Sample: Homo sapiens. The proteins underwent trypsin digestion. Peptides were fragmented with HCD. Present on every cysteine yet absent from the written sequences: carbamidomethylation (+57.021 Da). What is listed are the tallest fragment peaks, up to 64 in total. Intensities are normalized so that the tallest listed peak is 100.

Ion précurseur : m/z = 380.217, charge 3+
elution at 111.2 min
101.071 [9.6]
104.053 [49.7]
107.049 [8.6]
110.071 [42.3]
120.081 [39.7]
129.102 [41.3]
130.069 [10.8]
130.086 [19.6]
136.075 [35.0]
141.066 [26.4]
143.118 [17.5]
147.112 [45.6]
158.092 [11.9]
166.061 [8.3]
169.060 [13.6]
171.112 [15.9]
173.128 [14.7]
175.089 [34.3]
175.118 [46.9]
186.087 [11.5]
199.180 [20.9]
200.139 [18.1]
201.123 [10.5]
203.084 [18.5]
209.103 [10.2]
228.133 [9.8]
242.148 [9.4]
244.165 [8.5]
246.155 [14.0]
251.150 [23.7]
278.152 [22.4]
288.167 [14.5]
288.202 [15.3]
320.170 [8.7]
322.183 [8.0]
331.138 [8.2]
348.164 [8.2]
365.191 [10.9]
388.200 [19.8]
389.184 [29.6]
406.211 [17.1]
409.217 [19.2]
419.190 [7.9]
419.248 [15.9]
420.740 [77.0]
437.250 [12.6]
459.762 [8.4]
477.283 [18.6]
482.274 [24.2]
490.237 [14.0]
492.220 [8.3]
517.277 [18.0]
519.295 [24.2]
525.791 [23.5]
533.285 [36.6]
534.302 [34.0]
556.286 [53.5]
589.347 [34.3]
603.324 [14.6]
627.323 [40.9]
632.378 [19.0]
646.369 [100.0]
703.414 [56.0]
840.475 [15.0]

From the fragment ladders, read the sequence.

The precursor appears at m/z 380.217 with charge 3+; its neutral mass is 1137.629 Da.

y ions: C-terminus first, starting mass water plus a proton (19.018):
y1 147.112: +128.094 = K
y2 278.152: +131.040 = M
y3 406.211: +128.059 = Q
y4 519.295: +113.084 = L/I
y5 632.378: +113.083 = L/I
y6 703.414: +71.036 = A
y7 840.475: +137.061 = H
What is left from the last y ion to MH+: 298.16 = an unassigned stretch

The steps fix [298.16]HALLQMK, where a mass stands for residues that they leave open. Any L could be I.

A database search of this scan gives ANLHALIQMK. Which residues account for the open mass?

298.16 = ANL (calculated 298.164)
The peptide's calculated mass is 1137.633 Da.

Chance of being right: 99%
Fragment matches:
ion	m/z
y1	147.112
y2	278.152
y3	406.211
y4	519.295
y5	632.378
y6	703.414
y7	840.475
y7²⁺	420.740
y8²⁺	477.283
y9²⁺	534.302
b2	186.087
y1-H2O	129.102
y1-NH3	130.086
y3-H2O	388.200
y3-NH3	389.184
y9-NH3²⁺	525.791
b2-NH3	169.060
b5-NH3	490.237
b6-NH3	603.324
a2	158.092
int(NLH)	365.191
Imm-Q	101.071
Imm-M	104.053
Imm-H	110.071